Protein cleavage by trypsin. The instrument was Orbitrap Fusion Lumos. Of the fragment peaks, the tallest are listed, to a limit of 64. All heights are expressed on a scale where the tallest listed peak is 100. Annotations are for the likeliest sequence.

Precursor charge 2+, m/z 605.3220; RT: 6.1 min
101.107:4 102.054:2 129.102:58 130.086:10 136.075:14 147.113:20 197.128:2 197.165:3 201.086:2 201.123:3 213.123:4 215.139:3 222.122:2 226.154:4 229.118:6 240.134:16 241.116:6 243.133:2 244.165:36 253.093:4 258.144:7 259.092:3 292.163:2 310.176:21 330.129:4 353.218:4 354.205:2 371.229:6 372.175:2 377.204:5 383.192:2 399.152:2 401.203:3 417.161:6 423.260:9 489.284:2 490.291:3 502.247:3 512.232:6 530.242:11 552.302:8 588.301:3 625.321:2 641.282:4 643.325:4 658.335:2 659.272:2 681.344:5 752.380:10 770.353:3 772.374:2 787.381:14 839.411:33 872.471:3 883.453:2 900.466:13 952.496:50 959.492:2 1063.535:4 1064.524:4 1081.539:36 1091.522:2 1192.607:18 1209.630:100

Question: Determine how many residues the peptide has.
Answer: It contains 10 residues.

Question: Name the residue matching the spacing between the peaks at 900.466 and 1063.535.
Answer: The peaks are 163.069 apart, matching tyrosine (Y) with residue mass 163.063.

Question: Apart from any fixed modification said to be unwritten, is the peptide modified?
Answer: No reportable modification.

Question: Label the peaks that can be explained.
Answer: 147.113 y(1), 310.176 y(2), 423.260 y(3), 552.302 y(4), 681.344 y(5), 752.380 y(6), 839.411 y(7), 952.496 y(8), 1081.539 y(9), 258.144 b(2), 371.229 b(3), 658.335 b(6), 787.381 b(7), 900.466 b(8), 1063.535 b(9), 129.102 y(1)-H2O, 130.086 y(1)-NH3, 292.163 y(2)-H2O, 240.134 b(2)-H2O, 241.116 b(2)-NH3, 353.218 b(3)-H2O, 354.205 b(3)-NH3, 770.353 b(7)-NH3, 101.107 a(1), 872.471 a(8), 1209.630 prec, 201.086 internal AE, 201.123 internal LS, 215.139 internal EL-CO, 243.133 internal EL, 259.092 internal EE, 330.129 internal AEE, 372.175 internal EEL, 401.203 internal ELSA, 417.161 internal SAEE, 102.054 E immonium, 136.075 Y immonium

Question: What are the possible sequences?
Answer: KELSAEELYK
Match probability: 99%

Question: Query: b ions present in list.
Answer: b2, b3, b6, b7, b8 and b9.

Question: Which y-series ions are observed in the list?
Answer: y1, y2, y3, y4, y5, y6, y7, y8 and y9.

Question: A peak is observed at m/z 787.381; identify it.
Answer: m/z 787.381 is due to b(7), that is, the first 7 residues (KELSAEE), charge 1+.

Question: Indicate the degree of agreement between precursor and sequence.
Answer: theoretical_mz=605.3217; error=+0.5 ppm.